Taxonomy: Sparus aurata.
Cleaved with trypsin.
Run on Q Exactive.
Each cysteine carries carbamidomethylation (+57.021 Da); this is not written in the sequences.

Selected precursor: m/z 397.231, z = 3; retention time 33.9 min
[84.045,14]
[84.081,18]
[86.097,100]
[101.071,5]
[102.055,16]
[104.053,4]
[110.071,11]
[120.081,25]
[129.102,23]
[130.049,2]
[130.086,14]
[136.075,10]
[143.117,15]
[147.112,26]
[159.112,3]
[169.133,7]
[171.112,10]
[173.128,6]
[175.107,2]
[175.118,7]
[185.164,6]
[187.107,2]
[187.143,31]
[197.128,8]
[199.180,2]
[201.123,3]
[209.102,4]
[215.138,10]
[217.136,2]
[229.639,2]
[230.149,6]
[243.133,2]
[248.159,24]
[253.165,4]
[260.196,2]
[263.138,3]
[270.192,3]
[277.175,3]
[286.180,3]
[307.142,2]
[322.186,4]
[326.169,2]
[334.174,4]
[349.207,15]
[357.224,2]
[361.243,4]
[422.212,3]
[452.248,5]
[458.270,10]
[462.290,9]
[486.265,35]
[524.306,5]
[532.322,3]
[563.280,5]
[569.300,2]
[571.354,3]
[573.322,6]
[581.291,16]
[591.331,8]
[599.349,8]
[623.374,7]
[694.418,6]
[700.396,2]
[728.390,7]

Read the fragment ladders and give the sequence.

Precursor record: m/z 397.231 | charge 3+ | neutral mass 1188.671 Da.

y ions read from the C-terminal end; the starting point is water plus a proton (19.018):
y1 147.112: +128.094 = K
y2 248.159: +101.047 = T
y3 349.207: +101.048 = T
y4 462.290: +113.083 = L/I
y5 591.331: +129.041 = E
Spacing between the final y ion and MH+: 598.35 = a gap of unknown composition

In the b series, reading runs from the N-terminus and begins at a proton (1.007):
b2 270.192: +269.185 = tentatively L/I + R, order unknown
b3 357.224: +87.032 = S
b4 486.265: +129.041 = E
b5 599.349: +113.084 = L/I
b6 728.390: +129.041 = E

These singly charged ions give only part of the sequence: <gap 269.185>SELELTTK. Any L could be I.

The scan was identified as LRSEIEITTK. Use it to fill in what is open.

- LR: calculated 269.185, observed 269.185
Calculated mass 1188.671 Da; observed 1188.671 Da.

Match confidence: 99%
Annotation: 86.097 is immonium L/I; 486.265 is b4; 187.143 is internal IT-CO; 147.112 is y1; 248.159 is y2; 129.102 is y1-H2O; 84.081 is immonium K-NH3; 102.055 is immonium E; 349.207 is y3; 84.045 is immonium E-H2O; 130.086 is y1-NH3; 215.138 is internal IT; 458.270 is a4; 462.290 is y4; 591.331 is y5; 599.349 is b5; 197.128 is internal IT-H2O; 728.390 is b6; 573.322 is y5-H2O; 230.149 is y2-H2O; 253.165 is b2-NH3; 270.192 is b2; 571.354 is a5; 243.133 is internal EI; 175.107 is y3(2+); 357.224 is b3; 700.396 is a6